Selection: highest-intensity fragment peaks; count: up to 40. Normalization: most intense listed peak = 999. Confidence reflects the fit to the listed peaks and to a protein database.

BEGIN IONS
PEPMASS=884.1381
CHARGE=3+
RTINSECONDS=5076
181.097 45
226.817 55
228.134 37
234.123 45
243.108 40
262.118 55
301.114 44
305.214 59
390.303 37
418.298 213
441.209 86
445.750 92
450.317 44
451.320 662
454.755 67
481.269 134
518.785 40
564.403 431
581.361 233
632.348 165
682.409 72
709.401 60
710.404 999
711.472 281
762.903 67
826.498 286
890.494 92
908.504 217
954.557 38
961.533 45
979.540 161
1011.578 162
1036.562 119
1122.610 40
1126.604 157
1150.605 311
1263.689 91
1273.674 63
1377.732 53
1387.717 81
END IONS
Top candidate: (+304.21)-LYEPTAGNINFDGQDFLK(+304.21)
Conf.: 0.99
Modifications: a TMTpro tag on the N-terminus and a TMTpro tag on K18 | Chemical formula: C109[13C]14H186N24[15N]4O36 | Intensity explained: 87% | Backbone bonds with an ion: 16 of 17 | Order taken from the database: P4-T5
Ions assigned: internal-NI = 228.134, internal-NF-CO = 234.123, internal-AGN = 243.108, internal-NF = 262.118, internal-DGQ = 301.114, intact tag = 305.214, a1 = 390.303, b1 = 418.298, internal-PTAGN = 441.209, y1 = 451.320, y2 = 564.403, b2 = 581.361, a3 = 682.409, b3 = 710.404, y3 = 711.472, y4 = 826.498, b5-H2O = 890.494, b5 = 908.504, y5 = 954.557, b6-H2O = 961.533, b6 = 979.540, y6 = 1011.578, b7 = 1036.562, a8 = 1122.610, y7 = 1126.604, b8 = 1150.605, b9 = 1263.689, y8 = 1273.674, b10 = 1377.732, y9 = 1387.717

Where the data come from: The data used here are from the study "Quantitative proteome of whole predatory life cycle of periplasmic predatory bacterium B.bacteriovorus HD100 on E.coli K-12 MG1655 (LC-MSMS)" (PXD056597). Organism: Bdellovibrio bacteriovorus HD100. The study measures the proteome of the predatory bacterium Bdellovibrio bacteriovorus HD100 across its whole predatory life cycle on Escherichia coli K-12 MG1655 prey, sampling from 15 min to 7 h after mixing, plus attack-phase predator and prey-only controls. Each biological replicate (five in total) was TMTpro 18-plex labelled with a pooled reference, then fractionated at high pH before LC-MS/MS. Proteolytic enzyme: trypsin. The mass spectrometer used for acquisition was Orbitrap Fusion Lumos.